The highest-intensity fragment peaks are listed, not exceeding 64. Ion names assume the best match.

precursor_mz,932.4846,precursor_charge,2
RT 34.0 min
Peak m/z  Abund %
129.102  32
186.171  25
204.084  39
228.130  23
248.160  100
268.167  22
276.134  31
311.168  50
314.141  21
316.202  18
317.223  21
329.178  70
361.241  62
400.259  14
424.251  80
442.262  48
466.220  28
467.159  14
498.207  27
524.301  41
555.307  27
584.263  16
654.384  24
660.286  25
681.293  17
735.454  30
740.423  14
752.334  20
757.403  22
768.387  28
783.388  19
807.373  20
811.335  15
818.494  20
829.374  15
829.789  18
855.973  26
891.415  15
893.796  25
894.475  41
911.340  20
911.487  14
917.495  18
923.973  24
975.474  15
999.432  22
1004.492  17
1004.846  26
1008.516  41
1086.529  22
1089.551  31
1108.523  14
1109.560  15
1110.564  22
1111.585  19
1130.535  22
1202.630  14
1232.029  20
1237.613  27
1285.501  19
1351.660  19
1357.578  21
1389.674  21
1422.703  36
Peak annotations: [(129.102, "y1-H2O"), (228.130, "b2"), (248.160, "y2"), (311.168, "b3-H2O"), (314.141, "internal ANQ"), (329.178, "b3"), (361.241, "y3"), (424.251, "b4-H2O"), (442.262, "b4"), (524.301, "y4"), (768.387, "y13^2+"), (894.475, "y7"), (923.973, "precursor-NH3^2+"), (1008.516, "y8"), (1109.560, "y9"), (1130.535, "b10"), (1237.613, "y10"), (1351.660, "y11"), (1422.703, "y12")]
Best hit: [Carbamyl]-AITIANQTNC[Carbamidomethyl]PLYITK 0.90
PTMs: carbamylation on the N-terminus and carbamidomethylation on C10
Elemental formula: C81H134N22O26S
Calculated monoisotopic mass: 1862.9560 Da
Mass error: -0.7 ppm
Intensity explained: 45%
Bonds covered: 12 of 15
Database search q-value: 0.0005
Observed mass: 1862.955 Da
Residues whose order the peaks leave open: A1-I2, P11-L12, T15-K16

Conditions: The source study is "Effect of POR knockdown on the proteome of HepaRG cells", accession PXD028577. The analysed material came from Homo sapiens. Experimental condition: strain: HepaRG; material: differentiated HepaRG cells. Proteins were subjected to digestion with trypsin. The measurements were made on 6550 iFunnel Q-TOF LC/MS.